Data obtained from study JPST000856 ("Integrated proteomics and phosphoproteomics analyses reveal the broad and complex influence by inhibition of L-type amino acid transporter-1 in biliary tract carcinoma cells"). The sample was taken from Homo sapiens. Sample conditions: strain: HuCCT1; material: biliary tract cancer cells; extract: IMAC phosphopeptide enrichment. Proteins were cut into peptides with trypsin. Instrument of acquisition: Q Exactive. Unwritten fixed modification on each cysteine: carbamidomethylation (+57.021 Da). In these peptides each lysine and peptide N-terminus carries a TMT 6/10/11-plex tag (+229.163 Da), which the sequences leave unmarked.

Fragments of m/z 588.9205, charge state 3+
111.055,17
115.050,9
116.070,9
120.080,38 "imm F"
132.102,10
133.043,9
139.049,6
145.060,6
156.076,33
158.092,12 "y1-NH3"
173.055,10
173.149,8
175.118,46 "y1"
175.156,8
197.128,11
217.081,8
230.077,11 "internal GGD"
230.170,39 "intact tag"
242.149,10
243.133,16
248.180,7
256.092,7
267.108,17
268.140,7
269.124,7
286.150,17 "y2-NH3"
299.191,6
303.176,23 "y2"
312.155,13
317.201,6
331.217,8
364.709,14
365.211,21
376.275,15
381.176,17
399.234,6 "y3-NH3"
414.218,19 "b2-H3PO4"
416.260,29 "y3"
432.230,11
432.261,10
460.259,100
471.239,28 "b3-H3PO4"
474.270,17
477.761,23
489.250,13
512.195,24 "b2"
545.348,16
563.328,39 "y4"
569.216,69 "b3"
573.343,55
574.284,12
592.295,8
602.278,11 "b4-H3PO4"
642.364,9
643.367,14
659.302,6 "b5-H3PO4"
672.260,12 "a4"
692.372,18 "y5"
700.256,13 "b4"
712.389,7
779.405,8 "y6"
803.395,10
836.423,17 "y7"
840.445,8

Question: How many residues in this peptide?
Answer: Length: 14 residues.

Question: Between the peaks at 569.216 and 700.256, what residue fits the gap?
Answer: Spacing 131.040 -> methionine (M), residue mass 131.040.

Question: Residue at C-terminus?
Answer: Arginine, i.e. R.

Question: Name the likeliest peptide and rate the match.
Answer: S(ph)DGMGGDGSEFLQR
Probability correct: 99%
Lower-ranked matches: none found